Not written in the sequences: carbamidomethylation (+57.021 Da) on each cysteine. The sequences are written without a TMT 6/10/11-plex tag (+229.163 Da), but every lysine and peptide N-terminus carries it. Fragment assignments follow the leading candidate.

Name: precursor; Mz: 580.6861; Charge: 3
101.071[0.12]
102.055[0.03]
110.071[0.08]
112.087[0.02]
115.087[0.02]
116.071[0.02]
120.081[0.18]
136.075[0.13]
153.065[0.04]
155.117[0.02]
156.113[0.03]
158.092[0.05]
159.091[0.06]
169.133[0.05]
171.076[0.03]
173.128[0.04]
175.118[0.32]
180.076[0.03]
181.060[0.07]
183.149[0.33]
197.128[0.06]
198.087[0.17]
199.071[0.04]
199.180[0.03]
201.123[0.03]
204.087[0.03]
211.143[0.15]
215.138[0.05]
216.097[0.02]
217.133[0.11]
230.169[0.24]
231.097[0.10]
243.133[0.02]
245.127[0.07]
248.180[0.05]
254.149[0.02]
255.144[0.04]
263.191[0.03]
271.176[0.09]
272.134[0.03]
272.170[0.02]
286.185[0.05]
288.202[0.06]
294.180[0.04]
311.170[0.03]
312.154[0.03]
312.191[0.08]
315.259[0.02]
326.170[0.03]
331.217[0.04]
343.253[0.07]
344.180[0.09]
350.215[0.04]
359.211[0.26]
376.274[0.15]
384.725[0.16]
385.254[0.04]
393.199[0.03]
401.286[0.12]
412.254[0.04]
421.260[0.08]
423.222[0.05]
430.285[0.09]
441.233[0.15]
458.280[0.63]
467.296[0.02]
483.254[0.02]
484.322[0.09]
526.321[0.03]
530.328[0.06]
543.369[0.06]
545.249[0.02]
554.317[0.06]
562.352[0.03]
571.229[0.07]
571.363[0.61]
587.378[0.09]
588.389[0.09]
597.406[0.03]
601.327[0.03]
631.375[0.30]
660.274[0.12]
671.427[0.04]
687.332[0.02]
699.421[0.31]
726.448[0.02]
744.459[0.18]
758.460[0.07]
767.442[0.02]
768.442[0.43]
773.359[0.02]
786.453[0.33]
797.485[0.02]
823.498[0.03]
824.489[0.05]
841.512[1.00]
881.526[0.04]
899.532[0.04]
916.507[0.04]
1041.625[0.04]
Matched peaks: y1 at 175.12 | y2 at 288.20 | y3 at 401.29 | y4 at 530.33 | y5 at 631.38 | y6 at 744.46 | y7 at 841.51 | y7 2+ at 421.26 | y9 at 1041.63 | b1 at 359.21 | b2 at 458.28 | b3 at 571.36 | b4 at 699.42 | b5 at 786.45 | b6 at 899.53 | y1-NH3 at 158.09 | y2-NH3 at 271.18 | y6-H2O at 726.45 | y7-H2O at 823.50 | y7-NH3 at 824.49 | y7-H2O 2+ at 412.25 | b5-H2O at 768.44 | b6-H2O at 881.53 | a1 at 331.22 | a2 at 430.29 | a3 at 543.37 | a4 at 671.43 | a5 at 758.46 | int. SL-CO at 173.13 | int. LP-CO at 183.15 | int. LT-H2O at 197.13 | int. QS-H2O at 198.09 | int. SL at 201.12 | int. LP at 211.14 | int. LT at 215.14 | int. QS at 216.10 | int. TE at 231.10 | int. EI at 243.13 | int. PLT-H2O at 294.18 | int. PLT at 312.19 | int. LTE-H2O at 326.17 | int. LTE at 344.18 | int. PLTE at 441.23 | int. PLTEI at 554.32 | immonium Q at 101.07 | immonium E at 102.06 | immonium R-NH3 at 112.09 | cleaved tag at 230.17
Potential peptides:
1) EVLQSLPLTEIIR, probability 0.99
Modifications: only the fixed ones | Formula: C76[13C]4H139N18[15N]O23 | Calculated mass: 1739.0396 Da | Error: -1.8 ppm | Species: Mus musculus | Order taken from the database: none

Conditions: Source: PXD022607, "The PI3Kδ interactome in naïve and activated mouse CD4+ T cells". The origin of the sample is Mus musculus. Digestion enzyme: trypsin. Note that the data were acquired on Q Exactive Plus with HCD fragmentation.